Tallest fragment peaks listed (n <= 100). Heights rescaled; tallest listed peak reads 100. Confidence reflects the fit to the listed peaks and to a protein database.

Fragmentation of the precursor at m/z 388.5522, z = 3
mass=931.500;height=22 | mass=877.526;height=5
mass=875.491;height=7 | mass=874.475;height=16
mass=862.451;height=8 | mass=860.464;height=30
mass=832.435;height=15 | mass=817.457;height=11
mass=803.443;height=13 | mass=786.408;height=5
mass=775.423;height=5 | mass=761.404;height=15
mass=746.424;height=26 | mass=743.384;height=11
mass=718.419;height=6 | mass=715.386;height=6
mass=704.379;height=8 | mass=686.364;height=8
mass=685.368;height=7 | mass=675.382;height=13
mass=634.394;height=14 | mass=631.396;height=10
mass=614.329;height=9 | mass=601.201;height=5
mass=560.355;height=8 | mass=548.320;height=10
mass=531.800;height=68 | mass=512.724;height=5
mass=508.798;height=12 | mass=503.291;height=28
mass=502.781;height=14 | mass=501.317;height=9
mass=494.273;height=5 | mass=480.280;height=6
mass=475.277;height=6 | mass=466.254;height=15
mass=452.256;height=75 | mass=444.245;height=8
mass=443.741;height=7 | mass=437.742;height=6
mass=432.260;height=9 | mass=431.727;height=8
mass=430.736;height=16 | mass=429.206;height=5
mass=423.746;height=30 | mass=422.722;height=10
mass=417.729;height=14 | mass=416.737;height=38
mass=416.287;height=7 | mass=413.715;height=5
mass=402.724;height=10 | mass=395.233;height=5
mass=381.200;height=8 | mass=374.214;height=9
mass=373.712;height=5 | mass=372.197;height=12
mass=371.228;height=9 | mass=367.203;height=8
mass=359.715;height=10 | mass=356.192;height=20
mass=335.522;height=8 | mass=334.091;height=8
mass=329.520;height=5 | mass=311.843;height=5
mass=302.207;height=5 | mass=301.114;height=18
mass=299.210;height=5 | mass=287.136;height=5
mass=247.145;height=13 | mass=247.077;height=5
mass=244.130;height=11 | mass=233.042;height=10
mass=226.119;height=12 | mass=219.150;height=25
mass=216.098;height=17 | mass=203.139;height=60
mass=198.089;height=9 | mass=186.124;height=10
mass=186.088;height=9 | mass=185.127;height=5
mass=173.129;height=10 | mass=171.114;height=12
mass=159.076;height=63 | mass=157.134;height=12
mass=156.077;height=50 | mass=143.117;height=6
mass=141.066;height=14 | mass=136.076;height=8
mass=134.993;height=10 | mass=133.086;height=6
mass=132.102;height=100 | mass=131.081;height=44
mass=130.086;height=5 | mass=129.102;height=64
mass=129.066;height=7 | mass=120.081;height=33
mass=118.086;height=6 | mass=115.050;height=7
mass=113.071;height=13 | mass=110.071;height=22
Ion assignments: 120.081 = imm. F | 131.081 = a2 | 132.102 = y1 | 141.066 = b2-H2O | 159.076 = b2 | 185.127 = y2-H2O | 186.088 = internal GGA | 198.089 = b3-H2O | 203.139 = y2 | 216.098 = b3 | 287.136 = b4 | 301.114 = internal GGAD | 302.207 = y3 | 422.722 = b9-H2O++ | 431.727 = b9++ | 432.260 = internal GKFV | 503.291 = y10++ | 531.800 = y11++ | 560.355 = y5-NH3 | 634.394 = y6 | 715.386 = b8 | 862.451 = b9 | 877.526 = y8
Proposed sequence: TGGADKGKFVAL, very strong, 99%
Modifications: none
Formula: C52H86N14O16
Theoretical neutral mass: 1162.6346 Da
Bonds covered: 9 of 11
Protein: Nuclear protein localization protein 4 homolog (NPLOC4, Q8TAT6)
Protein positions: 172-183
Organism: Homo sapiens

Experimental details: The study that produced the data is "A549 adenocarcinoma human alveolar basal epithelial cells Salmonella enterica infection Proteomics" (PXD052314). Species in the dataset: Escherichia coli and Homo sapiens. Conditions of this sample: strain: A549; material: cells. Enzyme: none (no digestion step). For these measurements the instrument was Orbitrap Exploris 480 and fragmentation was done by HCD.